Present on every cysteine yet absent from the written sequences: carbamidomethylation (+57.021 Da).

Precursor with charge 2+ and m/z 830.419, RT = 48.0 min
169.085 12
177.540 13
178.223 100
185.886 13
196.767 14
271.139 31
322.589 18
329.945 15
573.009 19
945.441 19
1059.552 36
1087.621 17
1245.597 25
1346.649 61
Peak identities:
y10 1059.552
y12 1245.597
y13 1346.649
Best hit: AK[+114.0429]TDAGGEDAILQTR
Confidence: 60%
Runners-up: something else, 40%
Observed mass: 1658.823 Da

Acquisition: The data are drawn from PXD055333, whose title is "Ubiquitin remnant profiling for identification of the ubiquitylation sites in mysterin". The sample was sourced from Homo sapiens. Sample details: strain: HEK293T; material: cells; genotype: mysterin RING finger mutant (H4014N) overexpression; extract: K-ε-GG ubiquitin remnant peptide enrichment. Proteolysis: trypsin. MS/MS on Orbitrap Fusion Lumos, fragmentation by HCD.